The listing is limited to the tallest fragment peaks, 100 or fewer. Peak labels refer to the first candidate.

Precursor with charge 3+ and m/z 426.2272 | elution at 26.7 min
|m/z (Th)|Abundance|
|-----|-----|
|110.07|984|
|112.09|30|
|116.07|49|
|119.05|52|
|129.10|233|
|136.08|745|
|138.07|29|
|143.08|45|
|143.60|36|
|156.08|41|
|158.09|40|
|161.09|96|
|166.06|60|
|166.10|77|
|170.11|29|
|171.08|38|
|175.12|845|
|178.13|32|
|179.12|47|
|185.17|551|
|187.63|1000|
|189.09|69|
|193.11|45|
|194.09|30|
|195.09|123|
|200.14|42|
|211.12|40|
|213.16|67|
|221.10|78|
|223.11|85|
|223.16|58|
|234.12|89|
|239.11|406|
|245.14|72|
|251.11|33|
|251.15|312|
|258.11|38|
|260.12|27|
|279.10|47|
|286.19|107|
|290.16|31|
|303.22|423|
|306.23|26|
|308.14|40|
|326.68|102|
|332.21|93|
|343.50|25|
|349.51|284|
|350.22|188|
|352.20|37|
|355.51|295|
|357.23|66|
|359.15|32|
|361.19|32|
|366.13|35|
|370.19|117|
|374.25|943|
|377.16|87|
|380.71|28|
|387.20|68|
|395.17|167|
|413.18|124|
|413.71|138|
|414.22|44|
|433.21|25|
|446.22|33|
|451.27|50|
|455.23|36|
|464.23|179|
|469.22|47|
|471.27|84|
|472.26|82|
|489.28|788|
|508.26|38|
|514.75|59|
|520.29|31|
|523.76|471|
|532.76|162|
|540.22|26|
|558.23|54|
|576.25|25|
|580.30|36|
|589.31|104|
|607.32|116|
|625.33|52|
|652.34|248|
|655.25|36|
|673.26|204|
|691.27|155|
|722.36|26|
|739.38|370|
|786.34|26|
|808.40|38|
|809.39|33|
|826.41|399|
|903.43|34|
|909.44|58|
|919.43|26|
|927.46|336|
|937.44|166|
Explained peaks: 110.07 imm H, 112.09 imm R-NH3, 136.08 imm Y, 143.60 y2-NH3(2+), 158.09 y1-NH3, 161.09 int TS-CO, 171.08 int TS-H2O, 175.12 y1, 179.12 y3-NH3(2+), 185.17 a2, 187.63 y3(2+), 189.09 int TS, 200.14 int AK, 211.12 int HT-CO, 213.16 b2, 221.10 int HT-H2O, 223.16 int LH-CO, 239.11 int HT, 245.14 y4(2+), 251.15 int LH, 279.10 int YD, 286.19 y2-NH3, 303.22 y2, 326.68 y5(2+), 332.21 b3-H2O, 350.22 b3, 352.20 int LHT, 355.51 y9(3+), 357.23 y3-NH3, 361.19 y6-H2O(2+), 366.13 int SYD, 370.19 y6(2+), 374.25 y3, 413.18 int HTSS, 413.71 y7(2+), 451.27 b4, 455.23 y8-H2O(2+), 464.23 y8(2+), 471.27 y4-H2O, 472.26 y4-NH3, 489.28 y4, 520.29 b5-H2O, 523.76 y9-H2O(2+), 532.76 y9(2+), 580.30 y10-H2O(2+), 607.32 b6-H2O, 625.33 b6, 652.34 y5, 739.38 y6, 808.40 y7-H2O, 809.39 y7-NH3, 826.41 y7, 903.43 b8, 909.44 y8-H2O, 927.46 y8
Likeliest peptide: VLHTSSYDAKR
Reliability: firm, 99%
Modifications: none; Calculated mass: 1275.6571 Da; Error: +2.1 ppm; Share of listed intensity explained: 80%; Organism: Homo sapiens; Residues the ladder does not order: V1-L2

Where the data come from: The biological material was derived from Homo sapiens. Fragmentation mode: HCD.